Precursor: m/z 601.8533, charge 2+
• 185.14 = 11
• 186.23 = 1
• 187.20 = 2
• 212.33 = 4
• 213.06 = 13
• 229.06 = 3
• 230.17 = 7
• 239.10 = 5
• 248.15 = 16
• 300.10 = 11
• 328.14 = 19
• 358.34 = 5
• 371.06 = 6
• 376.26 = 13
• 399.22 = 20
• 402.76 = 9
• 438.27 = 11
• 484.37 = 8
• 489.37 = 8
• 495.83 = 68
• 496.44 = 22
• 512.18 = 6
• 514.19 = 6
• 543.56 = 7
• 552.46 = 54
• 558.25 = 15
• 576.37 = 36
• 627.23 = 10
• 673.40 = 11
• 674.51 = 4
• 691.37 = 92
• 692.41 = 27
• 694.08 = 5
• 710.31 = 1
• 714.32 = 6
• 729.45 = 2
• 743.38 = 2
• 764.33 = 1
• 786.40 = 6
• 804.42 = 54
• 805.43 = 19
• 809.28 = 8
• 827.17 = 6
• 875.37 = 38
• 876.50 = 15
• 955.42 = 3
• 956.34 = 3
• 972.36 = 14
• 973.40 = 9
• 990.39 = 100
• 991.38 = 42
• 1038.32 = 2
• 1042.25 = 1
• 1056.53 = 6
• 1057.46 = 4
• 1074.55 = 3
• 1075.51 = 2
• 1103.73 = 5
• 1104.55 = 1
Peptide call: VLDALDSIKTK
Est. probability: 0.99
Mods: none; Formula: C53H95N13O18; Calculated monoisotopic mass: 1201.6918 Da; Precursor mass error: +0.2 ppm; Cleavages seen: 10 of 10; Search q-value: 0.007; Protein: Carbonic anhydrase 2 (CA2, P00921); Location: 159-169; Precursor neutral mass: 1201.692 Da; Order not fixed by the main ion series: none
Peak identities:
• 185.14 = 11 [a2]
• 186.23 = 1 [none]
• 187.20 = 2 [none]
• 212.33 = 4 [none]
• 213.06 = 13 [b2]
• 229.06 = 3 [none]
• 230.17 = 7 [y2-H2O]
• 239.10 = 5 [none]
• 248.15 = 16 [y2]
• 300.10 = 11 [a3]
• 328.14 = 19 [b3]
• 358.34 = 5 [y3-H2O]
• 371.06 = 6 [none]
• 376.26 = 13 [y3]
• 399.22 = 20 [b4]
• 402.76 = 9 [y7^2]
• 438.27 = 11 [y8^2]
• 484.37 = 8 [none]
• 489.37 = 8 [y4]
• 495.83 = 68 [y9^2]
• 496.44 = 22 [none]
• 512.18 = 6 [b5]
• 514.19 = 6 [none]
• 543.56 = 7 [none]
• 552.46 = 54 [y10^2]
• 558.25 = 15 [y5-H2O]
• 576.37 = 36 [y5]
• 627.23 = 10 [b6]
• 673.40 = 11 [y6-H2O]
• 674.51 = 4 [y6-H2O iso1]
• 691.37 = 92 [y6]
• 692.41 = 27 [y6 iso1]
• 694.08 = 5 [none]
• 710.31 = 1 [none]
• 714.32 = 6 [b7]
• 729.45 = 2 [none]
• 743.38 = 2 [none]
• 764.33 = 1 [none]
• 786.40 = 6 [y7-H2O]
• 804.42 = 54 [y7]
• 805.43 = 19 [y7 iso1]
• 809.28 = 8 [b8-H2O]
• 827.17 = 6 [none]
• 875.37 = 38 [y8]
• 876.50 = 15 [y8 iso1]
• 955.42 = 3 [b9]
• 956.34 = 3 [none]
• 972.36 = 14 [none]
• 973.40 = 9 [none]
• 990.39 = 100 [y9]
• 991.38 = 42 [y9 iso1]
• 1038.32 = 2 [none]
• 1042.25 = 1 [none]
• 1056.53 = 6 [b10]
• 1057.46 = 4 [b10 iso1]
• 1074.55 = 3 [none]
• 1075.51 = 2 [none]
• 1103.73 = 5 [y10]
• 1104.55 = 1 [y10 iso1]

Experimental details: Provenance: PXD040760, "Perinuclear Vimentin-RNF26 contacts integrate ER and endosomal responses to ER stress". Taxon: Homo sapiens. Recorded for this sample: material: gel band from GST pull-down; extract: in-gel tryptic digest of silver-stained SDS-PAGE band. Digestion enzyme: trypsin. The fragmentation method was CID, and the measurements were made on LTQ FT Ultra. Fragment tolerance: 0.5 m/z.